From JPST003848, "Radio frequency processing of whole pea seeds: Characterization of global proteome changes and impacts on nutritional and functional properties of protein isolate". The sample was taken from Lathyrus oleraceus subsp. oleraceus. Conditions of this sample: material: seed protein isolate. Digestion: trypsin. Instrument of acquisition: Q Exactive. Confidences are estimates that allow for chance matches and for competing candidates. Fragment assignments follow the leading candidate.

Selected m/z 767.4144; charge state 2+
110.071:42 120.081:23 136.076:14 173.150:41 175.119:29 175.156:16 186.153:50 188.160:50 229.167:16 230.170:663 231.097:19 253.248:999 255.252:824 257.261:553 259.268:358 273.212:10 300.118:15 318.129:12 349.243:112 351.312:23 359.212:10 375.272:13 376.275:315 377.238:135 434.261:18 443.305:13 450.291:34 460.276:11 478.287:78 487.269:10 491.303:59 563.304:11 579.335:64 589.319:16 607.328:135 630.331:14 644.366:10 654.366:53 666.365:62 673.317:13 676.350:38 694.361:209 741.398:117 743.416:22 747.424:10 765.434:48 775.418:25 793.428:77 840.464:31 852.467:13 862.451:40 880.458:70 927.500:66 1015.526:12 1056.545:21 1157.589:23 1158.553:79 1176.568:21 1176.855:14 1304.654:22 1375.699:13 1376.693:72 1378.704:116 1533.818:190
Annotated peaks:
376.275: y1 +K(tmt)
491.303: y2 +D
654.366: y3 +Y
741.398: y4 +S
840.464: y5 +V
927.500: y6 +S
1056.545: y7 +E
1157.589: y8 +T
377.238: b1 +(tmt)-F
478.287: b2 +T
607.328: b3 +E
694.361: b4 +S
793.428: b5 +V
880.458: b6 +S
1158.553: b8 +YD
460.276: b2-H2O
589.319: b3-H2O
676.350: b4-H2O
775.418: b5-H2O
862.451: b6-H2O
349.243: a1
450.291: a2
579.335: a3
666.365: a4
765.434: a5
852.467: a6
1533.818: prec
300.118: TES-H2O internal
318.129: TES internal
120.081: immonium F
136.076: immonium Y
230.170: cleaved tag
Proposed peptide: (tmt)-FTESVSYDK(tmt)
P(correct): 99%
Mods: a TMT 6/10/11-plex tag on the N-terminus and a TMT 6/10/11-plex tag on K9; Elemental formula: C64[13C]8H110N12[15N]2O22; Calculated monoisotopic mass: 1532.8128 Da; Precursor error: +0.9 ppm; Explained intensity: 45%; Bonds covered: 8 of 8; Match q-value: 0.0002; Measured neutral mass: 1532.814 Da; Order taken from the database: none